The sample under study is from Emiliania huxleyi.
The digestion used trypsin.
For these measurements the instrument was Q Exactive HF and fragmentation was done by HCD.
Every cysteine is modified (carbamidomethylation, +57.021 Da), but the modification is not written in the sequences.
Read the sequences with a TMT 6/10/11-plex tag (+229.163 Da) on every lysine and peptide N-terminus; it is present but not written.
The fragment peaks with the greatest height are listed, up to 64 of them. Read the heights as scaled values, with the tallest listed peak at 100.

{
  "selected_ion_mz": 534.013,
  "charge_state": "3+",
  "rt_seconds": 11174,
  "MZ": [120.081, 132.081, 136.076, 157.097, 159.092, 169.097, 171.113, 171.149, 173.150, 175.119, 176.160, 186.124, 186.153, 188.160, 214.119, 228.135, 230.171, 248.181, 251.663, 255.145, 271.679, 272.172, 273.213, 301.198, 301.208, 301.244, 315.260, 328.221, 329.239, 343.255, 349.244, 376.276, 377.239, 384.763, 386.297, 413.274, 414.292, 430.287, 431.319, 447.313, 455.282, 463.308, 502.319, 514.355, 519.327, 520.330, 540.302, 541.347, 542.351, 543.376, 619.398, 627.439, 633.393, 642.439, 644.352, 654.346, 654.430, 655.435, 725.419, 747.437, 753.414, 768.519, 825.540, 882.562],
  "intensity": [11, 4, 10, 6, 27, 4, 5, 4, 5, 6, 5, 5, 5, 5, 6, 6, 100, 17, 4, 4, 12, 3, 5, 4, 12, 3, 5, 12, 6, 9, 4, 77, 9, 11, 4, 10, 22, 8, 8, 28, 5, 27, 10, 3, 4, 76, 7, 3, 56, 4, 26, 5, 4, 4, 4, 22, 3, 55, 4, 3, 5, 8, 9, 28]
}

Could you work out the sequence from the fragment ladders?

The precursor at m/z 534.013, charge 3+, has a neutral mass of 1599.017 Da.

Beginning at water plus a proton (19.018), read the y ions from the C-terminus:
y1 376.276: +357.258 = K(+229.16)
y2 463.308: +87.032 = S
y3 520.330: +57.022 = G
y4 619.398: +99.068 = V
From the final y ion to the whole peptide (MH+): 980.63 = an open gap

From a start of one proton (1.007), the b ions read from the N-terminal end:
b1 301.208: +300.201 = A with the terminal +229.16
b2 414.292: +113.084 = L/I
b3 542.351: +128.059 = Q
b4 655.435: +113.084 = L/I
b5 768.519: +113.084 = L/I
b6 825.540: +57.021 = G
b7 882.562: +57.022 = G

Given the precursor mass, the b ion at 882.562 and the y ion at 619.398 break bonds that are 99.07 apart: V

Result: AIQLLGGVVGSK, 1599.013 Da (calculated). The masses do not tell L from I, so that choice is not read from the ladders.

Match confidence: high
Ions assigned: {"y1+": 376.28, "y2+": 463.31, "y3+": 520.33, "y4+": 619.40, "b1+": 301.21, "b2+": 414.29, "b3+": 542.35, "b4+": 655.44, "b5+": 768.52, "b6+": 825.54, "b7+": 882.56, "y3-H2O+": 502.32, "y3-H2O++": 251.66, "y4-H2O++": 301.20, "a1+": 273.21, "a2+": 386.30, "a3+": 514.36, "a4+": 627.44, "internal-GV": 157.10, "internal-LG": 171.11, "internal-GGV": 214.12, "internal-LGG": 228.14, "whole tag": 230.17}